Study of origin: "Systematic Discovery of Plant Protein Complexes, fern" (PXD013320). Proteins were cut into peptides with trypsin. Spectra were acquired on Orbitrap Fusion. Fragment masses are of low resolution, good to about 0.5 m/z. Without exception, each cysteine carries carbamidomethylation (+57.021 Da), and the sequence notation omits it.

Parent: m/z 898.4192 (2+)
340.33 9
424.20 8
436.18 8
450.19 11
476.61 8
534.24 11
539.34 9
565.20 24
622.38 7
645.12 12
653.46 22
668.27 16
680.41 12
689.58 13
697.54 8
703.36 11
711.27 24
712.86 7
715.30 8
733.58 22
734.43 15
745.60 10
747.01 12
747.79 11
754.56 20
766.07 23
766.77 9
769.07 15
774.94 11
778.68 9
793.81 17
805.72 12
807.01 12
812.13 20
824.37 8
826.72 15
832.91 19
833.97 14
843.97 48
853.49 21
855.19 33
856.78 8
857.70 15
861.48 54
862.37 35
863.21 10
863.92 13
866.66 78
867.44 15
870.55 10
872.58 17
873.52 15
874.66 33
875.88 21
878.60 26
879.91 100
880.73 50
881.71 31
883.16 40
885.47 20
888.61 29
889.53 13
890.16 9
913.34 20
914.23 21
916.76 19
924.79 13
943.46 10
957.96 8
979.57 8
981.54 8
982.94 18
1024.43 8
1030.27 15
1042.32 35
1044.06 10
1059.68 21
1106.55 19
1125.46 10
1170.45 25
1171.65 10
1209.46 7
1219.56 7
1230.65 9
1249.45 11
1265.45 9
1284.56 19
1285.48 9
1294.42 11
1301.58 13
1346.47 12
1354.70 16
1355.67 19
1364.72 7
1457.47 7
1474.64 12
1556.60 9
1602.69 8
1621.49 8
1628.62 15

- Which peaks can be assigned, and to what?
    424.20 b5-H2O
  450.19 y4
  565.20 y5
  913.34 y8
  1042.32 y9
  1170.45 y10
  1265.45 y11-H2O
  1346.47 b13
  1457.47 b15-NH3
  1474.64 b15
  1556.60 y14

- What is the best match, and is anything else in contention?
  APATTALQEM[Oxidation]SNDGAFR [99%]

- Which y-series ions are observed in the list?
  y4, y5, y8, y9, y10 and y14.

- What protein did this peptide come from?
  GST C-terminal domain-containing protein (KP509_28G026400, A0A8T2RCD9), residues 102 to 118.

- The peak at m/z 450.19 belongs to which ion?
  The peak at m/z 450.19 comes from y4, that is, the last 4 residues (GAFR), charge 1+.